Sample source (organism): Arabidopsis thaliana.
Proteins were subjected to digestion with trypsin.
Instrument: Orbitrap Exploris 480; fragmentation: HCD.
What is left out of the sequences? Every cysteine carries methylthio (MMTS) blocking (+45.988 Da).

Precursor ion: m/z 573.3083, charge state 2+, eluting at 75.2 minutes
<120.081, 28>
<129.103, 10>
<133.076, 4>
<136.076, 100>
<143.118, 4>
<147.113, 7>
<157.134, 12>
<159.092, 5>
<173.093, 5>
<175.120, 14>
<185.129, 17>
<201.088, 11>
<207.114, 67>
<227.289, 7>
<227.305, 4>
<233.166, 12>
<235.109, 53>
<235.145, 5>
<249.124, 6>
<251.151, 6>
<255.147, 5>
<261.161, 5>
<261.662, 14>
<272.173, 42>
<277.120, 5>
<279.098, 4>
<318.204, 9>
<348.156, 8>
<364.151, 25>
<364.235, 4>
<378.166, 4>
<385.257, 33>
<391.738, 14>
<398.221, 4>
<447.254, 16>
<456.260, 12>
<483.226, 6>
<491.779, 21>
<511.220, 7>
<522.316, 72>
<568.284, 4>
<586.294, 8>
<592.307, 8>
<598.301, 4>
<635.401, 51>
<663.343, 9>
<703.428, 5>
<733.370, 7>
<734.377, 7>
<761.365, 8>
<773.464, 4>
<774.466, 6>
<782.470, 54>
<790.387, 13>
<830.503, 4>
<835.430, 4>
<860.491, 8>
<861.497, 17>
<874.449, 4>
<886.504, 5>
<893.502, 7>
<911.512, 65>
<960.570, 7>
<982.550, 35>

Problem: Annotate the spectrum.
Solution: y1 at 175.120, y2 at 272.173, y3 at 385.257, y4 at 522.316, y4 2+ at 261.662, y5 at 635.401, y5 2+ at 318.204, y6 at 782.470, y6 2+ at 391.738, y7 at 911.512, y7 2+ at 456.260, y8 at 982.550, y8 2+ at 491.779, b2 at 235.109, b3 at 364.151, b4 at 511.220, b6 at 761.365, b7 at 874.449, y2-NH3 at 255.147, y7-H2O at 893.502, y7-H2O 2+ at 447.254, a2 at 207.114, a4 at 483.226, a6 at 733.370, int AE-CO at 173.093, int AE at 201.088, int FL-CO at 233.166, int EF-CO at 249.124, int LH at 251.151, int FL at 261.161, int EF at 277.120, int AEF at 348.156, int LHL at 364.235, int FLH at 398.221, imm F at 120.081, imm Y at 136.076

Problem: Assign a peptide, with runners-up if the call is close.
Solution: YAEFLHLPR, very high, 99%

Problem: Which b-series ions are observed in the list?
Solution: b2, b3, b4, b6 and b7.

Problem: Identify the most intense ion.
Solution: The m/z 136.076 peak is imm Y, meaning the immonium ion of tyrosine.

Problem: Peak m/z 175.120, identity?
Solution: The peak at m/z 175.120 is the ion y1, which here means the last residue (R), charge 1+.